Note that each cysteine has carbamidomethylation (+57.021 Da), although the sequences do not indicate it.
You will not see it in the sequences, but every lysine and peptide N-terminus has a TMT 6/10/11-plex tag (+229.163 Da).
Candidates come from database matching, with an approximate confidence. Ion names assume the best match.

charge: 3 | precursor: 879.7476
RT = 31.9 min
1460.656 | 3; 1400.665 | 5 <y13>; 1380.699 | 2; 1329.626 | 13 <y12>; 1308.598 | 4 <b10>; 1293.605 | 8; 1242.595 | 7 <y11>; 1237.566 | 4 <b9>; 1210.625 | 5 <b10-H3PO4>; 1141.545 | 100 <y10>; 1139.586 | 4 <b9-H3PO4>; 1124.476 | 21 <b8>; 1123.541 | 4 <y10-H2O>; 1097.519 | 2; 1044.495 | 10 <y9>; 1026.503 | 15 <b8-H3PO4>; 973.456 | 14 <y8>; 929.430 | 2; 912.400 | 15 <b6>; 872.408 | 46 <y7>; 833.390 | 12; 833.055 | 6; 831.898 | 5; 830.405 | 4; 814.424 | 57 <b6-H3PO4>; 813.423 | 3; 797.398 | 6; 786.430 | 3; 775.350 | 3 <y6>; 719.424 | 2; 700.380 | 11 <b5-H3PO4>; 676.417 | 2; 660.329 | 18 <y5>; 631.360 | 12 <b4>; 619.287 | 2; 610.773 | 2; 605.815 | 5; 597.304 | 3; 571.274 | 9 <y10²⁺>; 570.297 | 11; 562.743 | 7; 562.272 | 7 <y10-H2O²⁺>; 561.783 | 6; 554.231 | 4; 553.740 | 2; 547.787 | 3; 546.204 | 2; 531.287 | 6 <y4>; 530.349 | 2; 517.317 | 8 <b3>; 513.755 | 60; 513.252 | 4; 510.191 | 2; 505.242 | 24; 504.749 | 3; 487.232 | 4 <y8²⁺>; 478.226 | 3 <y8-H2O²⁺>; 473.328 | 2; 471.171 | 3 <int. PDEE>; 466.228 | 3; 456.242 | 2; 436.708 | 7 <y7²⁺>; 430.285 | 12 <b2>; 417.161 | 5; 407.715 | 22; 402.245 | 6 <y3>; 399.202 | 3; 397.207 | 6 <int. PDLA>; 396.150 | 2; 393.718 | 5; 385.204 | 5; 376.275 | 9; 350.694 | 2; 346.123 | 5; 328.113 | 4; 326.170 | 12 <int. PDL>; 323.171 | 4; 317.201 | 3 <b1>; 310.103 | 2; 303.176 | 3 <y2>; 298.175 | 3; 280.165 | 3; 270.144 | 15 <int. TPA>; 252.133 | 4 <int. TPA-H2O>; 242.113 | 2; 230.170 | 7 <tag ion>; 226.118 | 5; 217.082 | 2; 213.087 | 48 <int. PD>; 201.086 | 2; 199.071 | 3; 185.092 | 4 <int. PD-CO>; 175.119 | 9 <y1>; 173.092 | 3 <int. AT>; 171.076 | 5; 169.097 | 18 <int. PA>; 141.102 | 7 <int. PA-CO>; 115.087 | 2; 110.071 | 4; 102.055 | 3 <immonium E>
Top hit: SISNS(ph)NPDLASTPATPDEEVQR (confidence 0.99)
PTMs: phosphorylation on S5
Monoisotopic mass: 2636.2170 Da
Precursor error: +1.5 ppm
Bond coverage: 19 of 21
Organism: Danio rerio
Neutral mass: 2636.221 Da

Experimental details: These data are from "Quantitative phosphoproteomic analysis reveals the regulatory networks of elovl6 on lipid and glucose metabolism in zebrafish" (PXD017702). Biological source: Danio rerio. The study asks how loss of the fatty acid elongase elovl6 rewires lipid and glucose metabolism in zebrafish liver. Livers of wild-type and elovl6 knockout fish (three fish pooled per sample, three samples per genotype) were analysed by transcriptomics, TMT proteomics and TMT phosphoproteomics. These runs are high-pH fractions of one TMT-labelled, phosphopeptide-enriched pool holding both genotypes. Conditions of this sample: material: liver; extract: IMAC phosphopeptide enrichment; tmt mix: wild type and elovl6 knockout livers. Peptides were generated by digestion with trypsin. Instrument and fragmentation method: Q Exactive Plus, HCD.